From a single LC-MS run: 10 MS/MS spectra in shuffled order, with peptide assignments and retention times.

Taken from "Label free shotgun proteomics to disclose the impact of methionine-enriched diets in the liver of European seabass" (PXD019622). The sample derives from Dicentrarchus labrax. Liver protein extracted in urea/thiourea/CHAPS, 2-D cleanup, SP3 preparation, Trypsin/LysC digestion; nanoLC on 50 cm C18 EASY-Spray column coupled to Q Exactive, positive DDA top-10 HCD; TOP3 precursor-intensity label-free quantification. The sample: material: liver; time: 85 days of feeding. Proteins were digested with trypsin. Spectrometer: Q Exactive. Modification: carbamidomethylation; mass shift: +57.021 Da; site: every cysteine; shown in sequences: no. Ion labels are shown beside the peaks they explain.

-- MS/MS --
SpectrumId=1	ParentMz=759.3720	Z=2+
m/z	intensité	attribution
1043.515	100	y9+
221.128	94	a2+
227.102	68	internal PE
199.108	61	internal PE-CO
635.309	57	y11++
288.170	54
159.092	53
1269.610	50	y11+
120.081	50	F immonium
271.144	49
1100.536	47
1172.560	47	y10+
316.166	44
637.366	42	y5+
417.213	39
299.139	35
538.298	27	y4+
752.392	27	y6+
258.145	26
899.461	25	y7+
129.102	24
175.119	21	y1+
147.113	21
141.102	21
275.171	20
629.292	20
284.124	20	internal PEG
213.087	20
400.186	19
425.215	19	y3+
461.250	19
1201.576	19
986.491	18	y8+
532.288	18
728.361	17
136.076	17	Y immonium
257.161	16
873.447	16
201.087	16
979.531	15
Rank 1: TFPEGSFDVIYSR (prob. 0.90)
tR = 108.5 min

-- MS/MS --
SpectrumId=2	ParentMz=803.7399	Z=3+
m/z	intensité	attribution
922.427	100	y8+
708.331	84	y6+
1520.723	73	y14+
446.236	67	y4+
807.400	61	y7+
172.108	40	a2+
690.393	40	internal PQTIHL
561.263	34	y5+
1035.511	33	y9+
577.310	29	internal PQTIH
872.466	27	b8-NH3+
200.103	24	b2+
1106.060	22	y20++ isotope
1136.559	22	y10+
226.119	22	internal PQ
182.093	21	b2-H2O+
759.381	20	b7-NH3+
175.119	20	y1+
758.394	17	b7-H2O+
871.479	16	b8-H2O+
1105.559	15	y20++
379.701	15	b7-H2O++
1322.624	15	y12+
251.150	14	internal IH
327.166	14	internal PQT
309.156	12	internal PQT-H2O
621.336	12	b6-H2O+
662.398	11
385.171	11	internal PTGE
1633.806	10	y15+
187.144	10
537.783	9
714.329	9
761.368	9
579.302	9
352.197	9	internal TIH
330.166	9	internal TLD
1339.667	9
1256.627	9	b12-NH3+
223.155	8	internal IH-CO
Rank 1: QAPQTIHLPTGETLDVFDAAER (prob. 0.99)
tR = 111.4 min

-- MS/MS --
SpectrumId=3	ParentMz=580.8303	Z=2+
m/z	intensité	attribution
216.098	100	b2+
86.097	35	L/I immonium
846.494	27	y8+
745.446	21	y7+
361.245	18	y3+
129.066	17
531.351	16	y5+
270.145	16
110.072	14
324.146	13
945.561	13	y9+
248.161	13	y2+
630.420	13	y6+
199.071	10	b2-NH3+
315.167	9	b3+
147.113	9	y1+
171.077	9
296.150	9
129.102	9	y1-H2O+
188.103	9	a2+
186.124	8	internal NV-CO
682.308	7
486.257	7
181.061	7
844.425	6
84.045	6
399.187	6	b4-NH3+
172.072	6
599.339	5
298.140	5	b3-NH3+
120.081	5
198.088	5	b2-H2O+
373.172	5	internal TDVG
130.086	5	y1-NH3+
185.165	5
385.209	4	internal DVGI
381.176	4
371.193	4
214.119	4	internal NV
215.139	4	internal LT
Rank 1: TNVTDVGILTK (prob. 0.99)
tR = 64.9 min

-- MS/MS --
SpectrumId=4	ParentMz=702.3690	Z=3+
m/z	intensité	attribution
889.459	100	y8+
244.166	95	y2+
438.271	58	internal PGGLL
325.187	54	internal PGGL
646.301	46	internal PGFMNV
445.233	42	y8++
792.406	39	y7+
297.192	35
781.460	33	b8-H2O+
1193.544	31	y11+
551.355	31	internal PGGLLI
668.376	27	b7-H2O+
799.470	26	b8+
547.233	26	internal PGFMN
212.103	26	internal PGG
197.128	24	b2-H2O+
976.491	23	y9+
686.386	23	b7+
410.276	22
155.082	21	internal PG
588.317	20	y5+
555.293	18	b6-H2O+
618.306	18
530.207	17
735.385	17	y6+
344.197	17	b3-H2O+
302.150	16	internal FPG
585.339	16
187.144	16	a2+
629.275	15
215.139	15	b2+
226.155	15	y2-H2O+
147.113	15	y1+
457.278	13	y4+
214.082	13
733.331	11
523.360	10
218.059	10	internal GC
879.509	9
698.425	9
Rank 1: LTFPGGLLIGCSPGFMNVPK (prob. 0.99)
tR = 143.7 min

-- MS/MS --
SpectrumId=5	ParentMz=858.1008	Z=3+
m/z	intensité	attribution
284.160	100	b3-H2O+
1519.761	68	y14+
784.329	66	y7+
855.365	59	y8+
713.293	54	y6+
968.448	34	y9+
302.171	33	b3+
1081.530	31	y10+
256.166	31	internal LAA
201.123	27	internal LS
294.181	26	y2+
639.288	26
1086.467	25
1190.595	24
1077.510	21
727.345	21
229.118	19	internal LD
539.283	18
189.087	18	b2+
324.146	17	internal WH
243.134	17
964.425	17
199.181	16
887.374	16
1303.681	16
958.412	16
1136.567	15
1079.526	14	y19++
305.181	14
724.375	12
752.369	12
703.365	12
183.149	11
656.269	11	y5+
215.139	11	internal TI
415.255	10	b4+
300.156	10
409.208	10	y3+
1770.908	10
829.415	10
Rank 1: STILSLDWHPNNILLAAGSCDFK (prob. 0.99)
tR = 137.6 min

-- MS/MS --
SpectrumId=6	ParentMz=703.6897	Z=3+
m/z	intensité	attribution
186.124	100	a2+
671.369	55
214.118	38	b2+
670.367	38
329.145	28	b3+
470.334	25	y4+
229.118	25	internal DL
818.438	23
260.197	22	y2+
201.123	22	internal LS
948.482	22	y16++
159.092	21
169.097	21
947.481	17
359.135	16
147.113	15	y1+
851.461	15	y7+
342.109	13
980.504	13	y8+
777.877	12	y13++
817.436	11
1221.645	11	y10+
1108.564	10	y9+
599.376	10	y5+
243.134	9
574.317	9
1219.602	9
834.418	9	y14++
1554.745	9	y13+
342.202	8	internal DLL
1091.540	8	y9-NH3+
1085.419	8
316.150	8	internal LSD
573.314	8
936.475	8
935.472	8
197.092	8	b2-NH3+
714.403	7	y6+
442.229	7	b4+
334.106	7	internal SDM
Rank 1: NVDLLSDMLQEHDEPILK (prob. 0.99)
Probable co-eluting peptide: WGDVEFPPPFGR [z=2] - 359.135 b3+, 573.314 y5+, 670.367 y6+, 817.436 y7+
tR = 125.0 min

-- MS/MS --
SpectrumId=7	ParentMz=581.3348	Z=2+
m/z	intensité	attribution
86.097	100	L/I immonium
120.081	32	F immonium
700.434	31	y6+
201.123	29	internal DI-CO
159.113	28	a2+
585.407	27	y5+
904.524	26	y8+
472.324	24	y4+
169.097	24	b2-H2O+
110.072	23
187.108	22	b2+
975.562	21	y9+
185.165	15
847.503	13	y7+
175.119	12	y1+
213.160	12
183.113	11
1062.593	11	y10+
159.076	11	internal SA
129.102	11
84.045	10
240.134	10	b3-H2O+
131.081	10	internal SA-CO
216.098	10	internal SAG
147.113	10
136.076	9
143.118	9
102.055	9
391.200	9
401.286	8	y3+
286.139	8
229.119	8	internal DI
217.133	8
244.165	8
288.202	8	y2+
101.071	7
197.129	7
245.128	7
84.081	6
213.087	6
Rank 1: VSAGFDIALLR (prob. 0.99)
tR = 109.9 min

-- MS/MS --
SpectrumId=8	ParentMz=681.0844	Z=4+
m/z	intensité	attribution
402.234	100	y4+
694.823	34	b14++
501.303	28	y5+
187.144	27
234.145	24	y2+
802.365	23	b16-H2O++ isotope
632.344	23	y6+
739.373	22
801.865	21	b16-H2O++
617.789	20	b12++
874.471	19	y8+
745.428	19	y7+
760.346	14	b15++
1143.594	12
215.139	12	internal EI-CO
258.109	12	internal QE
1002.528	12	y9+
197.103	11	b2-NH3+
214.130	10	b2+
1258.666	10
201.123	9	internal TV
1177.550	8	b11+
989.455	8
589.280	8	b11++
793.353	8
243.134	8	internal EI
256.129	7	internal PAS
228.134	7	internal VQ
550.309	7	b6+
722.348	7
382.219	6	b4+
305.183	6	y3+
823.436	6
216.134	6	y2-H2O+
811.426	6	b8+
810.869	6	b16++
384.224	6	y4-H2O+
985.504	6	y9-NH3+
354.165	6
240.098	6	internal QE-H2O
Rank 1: GRPAPAFNHNDGPGMTVQEIMVPASK (prob. 0.99)
tR = 73.9 min

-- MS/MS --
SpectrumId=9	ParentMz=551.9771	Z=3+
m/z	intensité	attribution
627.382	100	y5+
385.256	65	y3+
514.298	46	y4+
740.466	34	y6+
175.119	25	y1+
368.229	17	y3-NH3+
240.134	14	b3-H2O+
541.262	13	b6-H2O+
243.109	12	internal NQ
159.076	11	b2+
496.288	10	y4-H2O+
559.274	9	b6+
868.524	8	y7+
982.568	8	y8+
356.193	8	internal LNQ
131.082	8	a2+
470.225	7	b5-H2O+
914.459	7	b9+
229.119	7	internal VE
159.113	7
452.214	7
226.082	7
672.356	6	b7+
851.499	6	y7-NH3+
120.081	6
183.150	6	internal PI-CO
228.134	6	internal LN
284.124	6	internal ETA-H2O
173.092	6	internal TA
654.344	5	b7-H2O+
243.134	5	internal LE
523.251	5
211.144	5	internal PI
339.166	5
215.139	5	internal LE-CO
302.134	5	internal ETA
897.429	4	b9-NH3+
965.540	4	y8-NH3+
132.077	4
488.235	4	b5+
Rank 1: ASVETALNQLLEPIR (prob. 0.99)
tR = 136.7 min

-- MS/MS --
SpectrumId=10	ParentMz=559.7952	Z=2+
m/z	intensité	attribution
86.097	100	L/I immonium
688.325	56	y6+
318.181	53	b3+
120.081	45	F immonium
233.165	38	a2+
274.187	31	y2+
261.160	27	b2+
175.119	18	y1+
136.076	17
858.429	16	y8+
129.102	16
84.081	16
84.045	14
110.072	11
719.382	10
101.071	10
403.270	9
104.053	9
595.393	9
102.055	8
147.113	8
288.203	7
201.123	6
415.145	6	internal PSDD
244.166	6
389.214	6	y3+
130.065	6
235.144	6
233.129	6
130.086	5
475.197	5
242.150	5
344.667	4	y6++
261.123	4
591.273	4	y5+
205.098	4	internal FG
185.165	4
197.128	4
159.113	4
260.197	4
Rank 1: LFGLPSDDVR (prob. 0.99)
tR = 93.2 min